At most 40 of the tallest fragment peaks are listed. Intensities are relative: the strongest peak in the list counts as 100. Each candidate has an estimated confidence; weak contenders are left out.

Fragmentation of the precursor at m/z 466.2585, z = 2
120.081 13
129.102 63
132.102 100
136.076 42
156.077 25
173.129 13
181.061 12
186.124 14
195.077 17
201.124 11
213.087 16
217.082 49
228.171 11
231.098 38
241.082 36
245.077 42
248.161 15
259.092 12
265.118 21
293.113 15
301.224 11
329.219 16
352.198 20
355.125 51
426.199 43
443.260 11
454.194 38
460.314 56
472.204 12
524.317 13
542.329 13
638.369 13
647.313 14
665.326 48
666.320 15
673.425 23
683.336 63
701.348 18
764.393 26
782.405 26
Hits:
1. EENVKTVL, 0.99
Modifications: none | Calculated monoisotopic mass: 930.5022 Da | Precursor mass error: +0.3 ppm | Bond coverage: 4 of 7 | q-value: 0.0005 | Protein: Carbamoyl-phosphate synthase [ammonia], mitochondrial (CPS1, P31327) | Species: Homo sapiens | Residues the ladder does not order: N3-V4, K5-T6
Marked peaks: {"y1": 132.102, "TV-CO internal": 173.129, "TV internal": 201.124, "VK internal": 228.171, "a2": 231.098, "b2-H2O": 241.082, "b2": 259.092, "VKT internal": 329.219, "b3-H2O": 355.125, "NVKT internal": 443.260, "b4-H2O": 454.194, "y4": 460.314, "b4": 472.204, "y6": 673.425, "b6-H2O": 683.336, "b6": 701.348, "b7-H2O": 782.405}

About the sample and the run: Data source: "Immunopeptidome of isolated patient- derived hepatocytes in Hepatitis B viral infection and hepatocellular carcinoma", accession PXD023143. Species sampled: Homo sapiens. Recorded for this sample: extract: HLA-I bound peptides (immunoprecipitation). There was no protease digestion in this experiment. The measurements used Orbitrap Fusion Lumos as the mass spectrometer and HCD for fragmentation.